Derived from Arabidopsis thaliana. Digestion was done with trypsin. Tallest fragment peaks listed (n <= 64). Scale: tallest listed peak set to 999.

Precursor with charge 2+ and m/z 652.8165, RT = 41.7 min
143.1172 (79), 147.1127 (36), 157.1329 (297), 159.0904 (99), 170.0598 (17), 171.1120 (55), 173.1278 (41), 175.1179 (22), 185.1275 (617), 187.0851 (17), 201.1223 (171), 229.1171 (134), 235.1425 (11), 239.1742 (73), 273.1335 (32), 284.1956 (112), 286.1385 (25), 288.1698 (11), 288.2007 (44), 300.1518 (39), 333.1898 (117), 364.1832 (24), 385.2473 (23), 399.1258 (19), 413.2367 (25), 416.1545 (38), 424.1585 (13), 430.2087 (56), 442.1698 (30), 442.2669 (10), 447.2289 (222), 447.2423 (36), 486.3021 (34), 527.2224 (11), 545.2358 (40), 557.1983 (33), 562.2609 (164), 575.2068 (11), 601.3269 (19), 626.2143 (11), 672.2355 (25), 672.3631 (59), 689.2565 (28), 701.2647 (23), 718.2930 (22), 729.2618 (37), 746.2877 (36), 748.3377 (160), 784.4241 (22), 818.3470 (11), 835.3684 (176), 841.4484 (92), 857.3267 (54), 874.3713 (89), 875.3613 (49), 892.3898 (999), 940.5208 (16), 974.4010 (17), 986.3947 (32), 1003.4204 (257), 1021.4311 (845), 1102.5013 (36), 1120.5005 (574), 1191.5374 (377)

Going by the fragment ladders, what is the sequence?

Taking the precursor at m/z 652.8165 with its charge of 2+, we get a neutral mass of 1303.618 Da.

In the y series, reading runs from the C-terminus and begins at water plus a proton (19.018):
y1 147.1127: +128.0949 = K
y2 333.1898: +186.0771 = W
y3 447.2289: +114.0391 = N
y4 562.2609: +115.0320 = D
y5 748.3377: +186.0768 = W
y6 835.3684: +87.0307 = S
y7 892.3898: +57.0214 = G
y8 1021.4311: +129.0413 = E
y9 1120.5005: +99.0694 = V
y10 1191.5374: +71.0369 = A
Final y -> MH+: 113.09 = L/I

b series, read from the N-terminus, beginning at a proton (1.007):
b2 185.1275: +184.1202 = a mass that would fit A + L/I
b3 284.1956: +99.0681 = V
b4 413.2367: +129.0411 = E

The assignment is IAVEGSWDNWK, and calculation gives its mass as 1303.620 Da. The ladders do not distinguish L from I.

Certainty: almost certain
Interpreted peaks: 892.3898 [y7+] | 1021.4311 [y8+] | 185.1275 [b2+] | 1120.5005 [y9+] | 1191.5374 [y10+] | 157.1329 [a2+] | 1003.4204 [y8-H2O+] | 447.2289 [y3+] | 835.3684 [y6+] | 201.1223 [int(VE-CO)] | 562.2609 [y4+] | 748.3377 [y5+] | 229.1171 [int(VE)] | 333.1898 [y2+] | 284.1956 [b3+] | 159.0904 [immonium W] | 874.3713 [y7-H2O+] | 143.1172 [int(AV-CO)] | 430.2087 [y3-NH3+] | 171.1120 [int(AV)] | 875.3613 [y7-NH3+] | 545.2358 [y4-NH3+] | 300.1518 [int(AVE)] | 416.1545 [int(WDN)] | 147.1127 [y1+] | 413.2367 [b4+] | 286.1385 [int(VEG)] | 818.3470 [y6-NH3+]